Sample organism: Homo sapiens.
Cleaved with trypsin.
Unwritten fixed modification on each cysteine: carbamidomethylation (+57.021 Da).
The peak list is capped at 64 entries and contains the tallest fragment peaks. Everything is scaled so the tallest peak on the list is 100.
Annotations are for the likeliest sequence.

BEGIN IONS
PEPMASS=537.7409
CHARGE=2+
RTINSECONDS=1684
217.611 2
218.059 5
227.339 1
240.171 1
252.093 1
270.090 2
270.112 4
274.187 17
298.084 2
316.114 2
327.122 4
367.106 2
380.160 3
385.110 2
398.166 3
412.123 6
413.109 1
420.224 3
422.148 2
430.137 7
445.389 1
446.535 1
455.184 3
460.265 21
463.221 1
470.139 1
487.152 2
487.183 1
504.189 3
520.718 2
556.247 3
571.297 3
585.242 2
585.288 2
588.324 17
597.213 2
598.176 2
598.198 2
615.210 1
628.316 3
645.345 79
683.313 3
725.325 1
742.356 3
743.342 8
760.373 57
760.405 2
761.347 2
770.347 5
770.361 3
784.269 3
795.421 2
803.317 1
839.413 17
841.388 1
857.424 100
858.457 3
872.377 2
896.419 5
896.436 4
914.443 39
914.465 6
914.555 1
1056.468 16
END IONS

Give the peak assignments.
[(218.06, "b2"), (274.19, "y2"), (398.17, "PDGQ internal"), (412.12, "b4-H2O"), (430.14, "b4"), (460.27, "y3"), (571.30, "y4-NH3"), (588.32, "y4"), (628.32, "y5-NH3"), (645.35, "y5"), (683.31, "PDGQWV internal"), (742.36, "y6-H2O"), (743.34, "y6-NH3"), (760.37, "y6"), (784.27, "b7-NH3"), (839.41, "y7-H2O"), (857.42, "y7"), (896.44, "y8-H2O"), (914.44, "y8")]

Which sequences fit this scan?
CGPDGQWVR (prob. 99%)